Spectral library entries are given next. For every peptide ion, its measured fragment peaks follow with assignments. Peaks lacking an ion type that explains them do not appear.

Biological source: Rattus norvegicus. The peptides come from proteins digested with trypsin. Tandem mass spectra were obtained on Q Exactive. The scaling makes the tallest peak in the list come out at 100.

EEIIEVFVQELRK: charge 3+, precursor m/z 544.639
120.08 29 imm(F)
129.10 10 y_1-H2O+
199.18 19 int(II-CO)
201.12 20 int(EV-CO)
215.14 18 int(EI-CO)
219.15 11 int(VF-CO)
227.18 11 int(II)
229.12 15 int(EV)
231.10 23 a_2+
241.08 20 b_2-H2O+
243.13 36 int(EI)
247.14 6 int(VF)
259.09 19 b_2+
342.20 11 int(IEV)
354.17 7 b_3-H2O+
356.22 8 int(EII)
416.30 9 y_3+
673.40 60 y_5+
772.47 52 y_6+
919.54 100 y_7+
1018.60 21 y_8+
1129.64 21 y_9-H2O+
1147.65 59 y_9+
1260.73 18 y_10+
Certainty: 0.99

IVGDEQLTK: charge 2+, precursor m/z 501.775
72.08 14 imm(V)
84.08 12 imm(K-NH3)
86.10 100 imm(L/I)
102.06 3 imm(E)
129.10 9 y_1-H2O+
145.06 2 int(GD-CO)
147.11 5 y_1+
173.06 2 int(GD)
185.16 33 a_2+
213.16 9 b_2+
248.16 2 y_2+
258.11 4 int(EQ)
302.10 2 int(GDE)
361.24 2 y_3+
430.16 2 int(GDEQ)
489.30 2 y_4+
618.34 5 y_5+
772.38 2 y_7-H2O+
790.39 37 y_7+
Certainty: 0.99

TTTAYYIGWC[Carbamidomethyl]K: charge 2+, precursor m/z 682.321
129.10 32 y_1-H2O+
130.09 80 y_1-NH3+
133.04 19 imm(C(cam))
136.08 55 imm(Y)
147.11 31 y_1+
173.09 27 int(TA)
175.11 55 a_2+
185.09 70 b_2-H2O+
203.10 36 b_2+
286.14 63 b_3-H2O+
307.14 73 y_2+
357.18 31 b_4-H2O+
493.22 21 y_3+
550.24 100 y_4+
663.33 77 y_5+
826.39 90 y_6+
989.45 76 y_7+
1060.48 44 y_8+
1161.54 52 y_9+
Certainty: 0.99